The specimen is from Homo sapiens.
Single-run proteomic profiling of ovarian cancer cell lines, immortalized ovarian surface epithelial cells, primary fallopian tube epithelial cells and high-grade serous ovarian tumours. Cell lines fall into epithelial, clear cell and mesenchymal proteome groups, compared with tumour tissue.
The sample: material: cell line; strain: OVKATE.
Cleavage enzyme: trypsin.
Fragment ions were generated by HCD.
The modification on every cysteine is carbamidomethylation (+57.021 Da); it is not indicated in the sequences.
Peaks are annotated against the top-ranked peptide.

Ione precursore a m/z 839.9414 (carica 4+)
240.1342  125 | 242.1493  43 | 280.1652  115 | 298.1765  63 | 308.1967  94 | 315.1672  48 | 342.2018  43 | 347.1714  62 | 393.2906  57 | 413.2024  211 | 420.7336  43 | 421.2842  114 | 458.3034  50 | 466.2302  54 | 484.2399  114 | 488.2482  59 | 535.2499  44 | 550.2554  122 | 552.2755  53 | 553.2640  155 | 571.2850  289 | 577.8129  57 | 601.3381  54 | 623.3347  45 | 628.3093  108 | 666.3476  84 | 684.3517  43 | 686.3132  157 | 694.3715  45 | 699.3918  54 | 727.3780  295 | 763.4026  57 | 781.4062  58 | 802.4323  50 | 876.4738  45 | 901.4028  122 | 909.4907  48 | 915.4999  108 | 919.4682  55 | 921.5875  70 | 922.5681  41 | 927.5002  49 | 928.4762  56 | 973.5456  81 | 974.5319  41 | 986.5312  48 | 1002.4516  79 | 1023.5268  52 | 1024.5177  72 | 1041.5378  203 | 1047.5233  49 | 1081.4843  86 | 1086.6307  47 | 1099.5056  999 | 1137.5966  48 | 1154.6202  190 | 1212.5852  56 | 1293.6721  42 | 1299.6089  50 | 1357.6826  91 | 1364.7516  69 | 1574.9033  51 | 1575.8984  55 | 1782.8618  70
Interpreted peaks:
m/z 240.1342: b3+
m/z 280.1652: PTV-H2O internal
m/z 298.1765: PTV internal
m/z 308.1967: PLP internal
m/z 315.1672: LSN internal
m/z 413.2024: PTVD internal
m/z 421.2842: LPLP internal
m/z 484.2399: PTVDA internal
m/z 488.2482: PSFGV internal
m/z 550.2554: y10++
m/z 571.2850: b6+
m/z 601.3381: PSFGVL internal
m/z 628.3093: b7+
m/z 686.3132: y6+
m/z 727.3780: b8+
m/z 901.4028: y8+
m/z 909.4907: b10-H2O+
m/z 927.5002: b10+
m/z 1002.4516: y9+
m/z 1023.5268: b11-H2O+
m/z 1024.5177: b11-NH3+
m/z 1041.5378: b11+
m/z 1081.4843: y10-H2O+
m/z 1099.5056: y10+
m/z 1137.5966: b12-NH3+
m/z 1154.6202: b12+
m/z 1212.5852: y11+
m/z 1299.6089: y12+
m/z 1364.7516: b14+
m/z 1574.9033: b16+
m/z 1575.8984: b16+ isotope
m/z 1782.8618: y17+
Assignment: PAAPSFGVLSNLPLPIPTVDASIPTSQN[+0.9840]GFGYK (highly likely, 90%)
Modifications: deamidation on N28 | Calculated monoisotopic mass: 3355.7340 Da | Error: +0.7 ppm | Share of listed intensity explained: 70% | Precursor neutral mass: 3355.736 Da | Residues whose order the peaks leave open: P1-A3, P4-F6, L9-S10, P13-L14, P15-I16, P17-A21, S26-Q27, N28-K33